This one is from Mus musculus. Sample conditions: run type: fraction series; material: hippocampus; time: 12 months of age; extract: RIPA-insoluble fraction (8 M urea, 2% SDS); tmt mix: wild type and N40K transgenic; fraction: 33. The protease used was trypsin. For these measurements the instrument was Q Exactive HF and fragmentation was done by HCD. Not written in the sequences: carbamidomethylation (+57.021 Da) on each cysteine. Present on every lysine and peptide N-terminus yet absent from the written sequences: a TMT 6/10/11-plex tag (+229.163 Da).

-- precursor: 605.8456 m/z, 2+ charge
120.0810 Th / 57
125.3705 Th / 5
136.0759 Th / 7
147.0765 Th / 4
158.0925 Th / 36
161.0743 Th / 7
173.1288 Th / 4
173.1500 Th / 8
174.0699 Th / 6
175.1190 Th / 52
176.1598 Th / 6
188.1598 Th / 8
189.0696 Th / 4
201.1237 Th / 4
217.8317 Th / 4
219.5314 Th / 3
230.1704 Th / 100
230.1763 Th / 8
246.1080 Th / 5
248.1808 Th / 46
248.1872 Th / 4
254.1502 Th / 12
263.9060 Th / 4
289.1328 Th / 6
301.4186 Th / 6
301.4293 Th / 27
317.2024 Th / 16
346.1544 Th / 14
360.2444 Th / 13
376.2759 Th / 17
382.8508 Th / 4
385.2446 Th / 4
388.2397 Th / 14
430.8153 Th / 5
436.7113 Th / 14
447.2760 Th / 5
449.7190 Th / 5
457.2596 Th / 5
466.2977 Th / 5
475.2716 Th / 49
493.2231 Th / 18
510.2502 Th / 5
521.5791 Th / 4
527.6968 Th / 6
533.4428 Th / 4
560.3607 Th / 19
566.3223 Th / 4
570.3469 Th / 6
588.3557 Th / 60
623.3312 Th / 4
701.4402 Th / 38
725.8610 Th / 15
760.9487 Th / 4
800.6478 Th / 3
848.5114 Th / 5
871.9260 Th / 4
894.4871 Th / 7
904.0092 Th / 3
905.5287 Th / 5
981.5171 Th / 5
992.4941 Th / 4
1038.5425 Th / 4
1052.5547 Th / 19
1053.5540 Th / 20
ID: SASLLFGMR - high
Precursor mass error: +2.0 ppm; Explained intensity: 64%; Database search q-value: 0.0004; Source protein: Amyloid beta precursor protein binding family B member 1 (Apbb1, Q9QXJ1); Location: 205-213; Species: Mus musculus; Neutral mass: 1209.677 Da; Order not fixed by the main ion series: none
Marked peaks: 120.08 imm(F), 158.09 y1-NH3+, 161.07 int(GM-CO), 173.13 int(SL-CO), 175.12 y1+, 189.07 int(GM), 201.12 int(SL), 230.17 intact tag, 289.13 y2-NH3+, 317.20 b1+, 346.15 y3-NH3+, 360.24 a2+, 385.24 int(ASLL), 388.24 b2+, 447.28 a3+, 457.26 b3-H2O+, 475.27 b3+, 493.22 y4-NH3+, 510.25 y4+, 560.36 a4+, 570.35 b4-H2O+, 588.36 b4+, 623.33 y5+, 701.44 b5+, 848.51 b6+, 894.49 y8+, 905.53 b7+